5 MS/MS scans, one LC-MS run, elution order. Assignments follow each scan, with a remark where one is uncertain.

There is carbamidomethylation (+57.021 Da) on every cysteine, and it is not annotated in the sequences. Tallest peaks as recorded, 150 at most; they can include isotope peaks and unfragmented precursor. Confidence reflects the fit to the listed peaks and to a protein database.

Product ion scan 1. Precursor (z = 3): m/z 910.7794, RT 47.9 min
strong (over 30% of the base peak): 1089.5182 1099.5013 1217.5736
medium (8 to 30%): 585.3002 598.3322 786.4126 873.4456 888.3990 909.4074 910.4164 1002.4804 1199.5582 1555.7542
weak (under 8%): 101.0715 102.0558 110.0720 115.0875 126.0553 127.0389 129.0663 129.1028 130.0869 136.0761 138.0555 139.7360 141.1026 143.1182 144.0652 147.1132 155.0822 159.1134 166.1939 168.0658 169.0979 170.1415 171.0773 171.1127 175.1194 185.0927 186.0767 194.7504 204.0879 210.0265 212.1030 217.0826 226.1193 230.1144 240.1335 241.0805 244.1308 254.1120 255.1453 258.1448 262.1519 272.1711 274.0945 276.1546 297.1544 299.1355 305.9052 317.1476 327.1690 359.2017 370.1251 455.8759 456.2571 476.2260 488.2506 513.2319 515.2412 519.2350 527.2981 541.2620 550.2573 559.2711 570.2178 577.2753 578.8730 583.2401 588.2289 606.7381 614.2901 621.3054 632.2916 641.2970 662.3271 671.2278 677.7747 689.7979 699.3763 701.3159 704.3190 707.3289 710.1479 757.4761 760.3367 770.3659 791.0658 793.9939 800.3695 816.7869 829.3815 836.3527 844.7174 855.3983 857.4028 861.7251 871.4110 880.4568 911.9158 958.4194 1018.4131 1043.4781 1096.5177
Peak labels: 1089.5182 y11+, 1217.5736 y12+, 873.4456 y9+, 1002.4804 y10+, 1555.7542 y16+, 786.4126 y8+, 1199.5582 y12-H2O+, 598.3322 y6+, 456.2571 y4+, 699.3763 y7+, 527.2981 y5+, 958.4194 b10+, 855.3983 b18-NH3++, 829.3815 b9+, 513.2319 PQASE internal, 299.1355 b4-H2O+, 226.1193 PQ internal, 240.1335 PAA internal, 272.1711 y2+, 327.1690 SPAA internal, 297.1544 PQA internal, 175.1194 y1+, 258.1448 EK internal, 230.1144 b3+, 359.2017 y3+, 244.1308 TAA internal, 317.1476 b4+, 212.1030 b3-H2O+, 255.1453 y2-NH3+, 217.0826 SE internal, 185.0927 SP internal, 169.0979 PA internal, 129.0663 b2+, 141.1026 PA-CO internal, 171.1127 AV internal, 102.0558 imm. E, 101.0715 a2+, 143.1182 AV-CO internal
Rank 1: GATSPQASEEKSPAAVQSESSTAAPSPR at M+2
Confidence in the match: 0.80
Not ruled out: GATSPQ[Deamidated]ASEEKSPAAVQSESSTAAPSPR at M+1 (0.05)
A deamidated peptide is hard to tell from a heavier isotope of the unmodified one.

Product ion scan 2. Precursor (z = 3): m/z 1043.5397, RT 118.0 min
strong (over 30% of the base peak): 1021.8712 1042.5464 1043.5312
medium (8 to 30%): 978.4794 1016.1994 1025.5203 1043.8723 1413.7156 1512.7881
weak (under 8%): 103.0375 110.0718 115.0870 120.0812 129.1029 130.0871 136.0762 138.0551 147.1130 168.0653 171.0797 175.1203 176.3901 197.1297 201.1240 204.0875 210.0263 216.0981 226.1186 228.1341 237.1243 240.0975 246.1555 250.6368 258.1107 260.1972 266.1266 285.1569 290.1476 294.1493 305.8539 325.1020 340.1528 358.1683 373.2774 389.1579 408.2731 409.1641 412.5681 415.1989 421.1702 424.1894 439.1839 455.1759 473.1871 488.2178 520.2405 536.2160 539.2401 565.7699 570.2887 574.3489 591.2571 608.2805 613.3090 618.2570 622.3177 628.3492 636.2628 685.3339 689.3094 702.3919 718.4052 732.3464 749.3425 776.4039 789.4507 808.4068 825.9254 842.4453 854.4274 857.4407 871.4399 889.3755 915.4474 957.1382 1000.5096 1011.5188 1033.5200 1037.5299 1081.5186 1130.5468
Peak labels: 1021.8712 parent-CH4SO+++, 1413.7156 b13+, 1512.7881 b14+, 1037.5299 parent-NH3+++, 1130.5468 b10+, 808.4068 y15++, 789.4507 y8+, 613.3090 b11-H2O++, 776.4039 y15-CH4SO++, 857.4407 b7+, 622.3177 b11++, 718.4052 y7+, 565.7699 b10++, 574.3489 y5+, 415.1989 b3+, 373.2774 y3+, 260.1972 y2+, 129.1029 y1-H2O+, 147.1130 y1+, 110.0718 imm. H, 216.0981 AGS internal, 228.1341 VAG internal, 130.0871 y1-NH3+
Rank 1: ERELVTEGESIVAVHGM[Oxidation]KEEVAGSSNLLK at M+1
Confidence in the match: 0.90
Cleavages seen: 12 of 28

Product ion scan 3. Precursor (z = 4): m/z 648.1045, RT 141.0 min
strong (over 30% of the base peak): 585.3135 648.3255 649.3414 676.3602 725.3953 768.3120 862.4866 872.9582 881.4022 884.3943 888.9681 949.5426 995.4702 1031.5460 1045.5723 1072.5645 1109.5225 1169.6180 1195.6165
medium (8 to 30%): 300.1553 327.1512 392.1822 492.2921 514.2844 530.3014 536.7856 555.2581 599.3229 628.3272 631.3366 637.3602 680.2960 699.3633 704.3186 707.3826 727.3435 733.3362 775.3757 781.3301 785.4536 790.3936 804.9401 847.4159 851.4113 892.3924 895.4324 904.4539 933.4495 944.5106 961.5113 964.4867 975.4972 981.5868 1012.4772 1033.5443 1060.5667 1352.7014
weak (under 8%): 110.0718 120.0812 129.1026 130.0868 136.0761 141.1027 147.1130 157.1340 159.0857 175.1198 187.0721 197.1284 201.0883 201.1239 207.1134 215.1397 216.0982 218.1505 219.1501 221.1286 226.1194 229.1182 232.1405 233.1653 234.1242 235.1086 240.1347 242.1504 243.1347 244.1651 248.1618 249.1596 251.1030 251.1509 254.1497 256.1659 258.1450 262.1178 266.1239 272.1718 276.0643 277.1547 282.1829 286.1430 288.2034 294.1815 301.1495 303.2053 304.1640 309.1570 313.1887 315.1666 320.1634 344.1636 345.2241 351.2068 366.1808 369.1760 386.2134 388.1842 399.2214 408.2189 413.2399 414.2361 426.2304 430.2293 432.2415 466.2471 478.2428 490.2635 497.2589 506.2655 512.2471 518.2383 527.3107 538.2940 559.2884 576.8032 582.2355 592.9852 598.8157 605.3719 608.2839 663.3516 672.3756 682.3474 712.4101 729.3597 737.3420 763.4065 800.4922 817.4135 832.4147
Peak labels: 725.3953 y7+, 888.9681 y18++, 1195.6165 y11+, 676.3602 y13++, 961.5113 y9+, 804.9401 y16++, 699.3633 b7+, 944.5106 y9-NH3+, 707.3826 y7-H2O+, 136.0761 imm. Y, 682.3474 b7-NH3+, 129.1026 y1-H2O+, 187.0721 b2+, 110.0718 imm. H, 592.9852 y18+++, 286.1430 b3+, 147.1130 y1+, 369.1760 b4-H2O+, 277.1547 y5-H2O++, 248.1618 y2+, 130.0868 y1-NH3+, 258.1450 a3+, 432.2415 y12+++
Rank 1: GEVTAQLLPAGTVGVYAVHPGSVHTK at M+1
Confidence in the match: 0.75
Not ruled out: none of these (0.25)

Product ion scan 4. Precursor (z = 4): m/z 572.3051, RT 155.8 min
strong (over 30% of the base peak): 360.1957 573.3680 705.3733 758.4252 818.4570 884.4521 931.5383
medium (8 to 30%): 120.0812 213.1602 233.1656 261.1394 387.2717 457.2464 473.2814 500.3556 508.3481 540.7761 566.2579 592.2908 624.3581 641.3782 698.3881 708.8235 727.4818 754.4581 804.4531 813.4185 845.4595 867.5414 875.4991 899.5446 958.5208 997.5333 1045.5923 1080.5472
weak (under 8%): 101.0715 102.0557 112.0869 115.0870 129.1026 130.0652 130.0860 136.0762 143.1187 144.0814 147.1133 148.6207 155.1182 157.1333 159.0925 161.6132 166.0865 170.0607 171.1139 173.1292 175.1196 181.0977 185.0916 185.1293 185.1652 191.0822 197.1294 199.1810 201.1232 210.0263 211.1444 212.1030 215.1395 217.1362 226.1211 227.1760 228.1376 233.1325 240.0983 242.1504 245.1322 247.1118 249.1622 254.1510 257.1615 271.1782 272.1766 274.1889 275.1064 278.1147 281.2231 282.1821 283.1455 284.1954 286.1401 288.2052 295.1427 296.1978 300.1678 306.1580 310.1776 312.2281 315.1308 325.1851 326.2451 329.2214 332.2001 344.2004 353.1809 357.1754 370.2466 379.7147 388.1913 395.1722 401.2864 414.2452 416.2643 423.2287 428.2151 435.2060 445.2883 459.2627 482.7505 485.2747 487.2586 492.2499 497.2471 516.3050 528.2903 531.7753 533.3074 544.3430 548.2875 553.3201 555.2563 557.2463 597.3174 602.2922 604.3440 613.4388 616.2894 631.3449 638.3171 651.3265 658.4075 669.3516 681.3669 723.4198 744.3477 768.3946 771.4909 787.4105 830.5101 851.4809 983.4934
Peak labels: 500.3556 y4+, 708.8235 b12++, 387.2717 y3+, 727.4818 y6+, 566.2579 b9++, 613.4388 y5+, 175.1196 y1+, 744.3477 b13++, 370.2466 b3+, 274.1889 y2+, 557.2463 b9-H2O++, 485.2747 b4+, 257.1615 y2-NH3+, 101.0715 imm. Q, 112.0869 imm. R-NH3
Rank 1: KLQDCKDQDVADAANLLLVR at M+1
Confidence in the match: 0.90
Cleavages seen: 11 of 19

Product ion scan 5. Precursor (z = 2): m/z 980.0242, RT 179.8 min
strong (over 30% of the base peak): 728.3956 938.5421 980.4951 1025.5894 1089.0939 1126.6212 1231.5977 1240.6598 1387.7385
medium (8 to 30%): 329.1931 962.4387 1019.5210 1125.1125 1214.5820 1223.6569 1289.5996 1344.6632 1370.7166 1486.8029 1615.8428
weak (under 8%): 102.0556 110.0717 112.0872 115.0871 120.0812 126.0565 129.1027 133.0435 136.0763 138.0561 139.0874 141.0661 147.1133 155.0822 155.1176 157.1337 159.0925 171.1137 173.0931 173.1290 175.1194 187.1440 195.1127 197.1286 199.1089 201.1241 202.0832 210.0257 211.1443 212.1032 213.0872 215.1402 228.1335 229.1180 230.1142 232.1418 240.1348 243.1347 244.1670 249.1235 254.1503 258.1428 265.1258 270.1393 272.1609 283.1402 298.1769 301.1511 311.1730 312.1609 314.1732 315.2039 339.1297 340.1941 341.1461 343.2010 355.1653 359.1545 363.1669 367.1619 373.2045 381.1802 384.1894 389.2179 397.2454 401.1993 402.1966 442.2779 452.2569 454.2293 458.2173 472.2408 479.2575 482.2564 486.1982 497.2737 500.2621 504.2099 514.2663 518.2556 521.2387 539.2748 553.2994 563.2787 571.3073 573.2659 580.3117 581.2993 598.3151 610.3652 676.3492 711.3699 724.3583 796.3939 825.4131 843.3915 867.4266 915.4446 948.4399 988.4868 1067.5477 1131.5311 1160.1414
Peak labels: 1387.7385 y13+, 1240.6598 y12+, 938.5421 y9+, 1126.6212 y11+, 1486.8029 y14+, 1615.8428 y15+, 329.1931 y3+, 1370.7166 y13-NH3+, 442.2779 y4+, 472.2408 b5+, 384.1894 PSAQ internal, 497.2737 PSAQI internal, 454.2293 b5-H2O+, 212.1032 b3-H2O+, 553.2994 b6-H2O+, 175.1194 y1+, 571.3073 b6+, 314.1732 ALE internal, 343.2010 b4+, 120.0812 imm. F, 230.1142 b3+, 201.1241 EV-CO internal, 315.2039 a4+, 254.1503 SAL-H2O internal, 229.1180 EV internal, 363.1669 FNT internal, 243.1347 LE internal, 272.1609 SAL internal, 215.1402 LE-CO internal, 155.0822 PG internal, 232.1418 y2+, 211.1443 LP internal, 141.0661 b2-H2O+, 102.0556 imm. E, 112.0872 imm. R-NH3
Rank 1: ASALEVFNTSPSAQILPGR at M+1
Confidence in the match: 0.99
Cleavages seen: 11 of 18

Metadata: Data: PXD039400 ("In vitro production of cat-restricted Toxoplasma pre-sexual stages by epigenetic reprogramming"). Organisms in this study: Homo sapiens and Toxoplasma gondii RH. Recorded for this sample: strain: RH AP2XII-1 mAID / AP2XI-2 mAID; material: infected human foreskin fibroblast cells; genotype: AP2XII-1 and AP2XI-2 conditional double knockdown (auxin-inducible degron); treatment: indole-3-acetic acid (AP2 depletion); time: 48 h; medium: DMEM with 10% fetal bovine serum. Peptides were generated by digestion with trypsin. Data acquired on Q Exactive HF.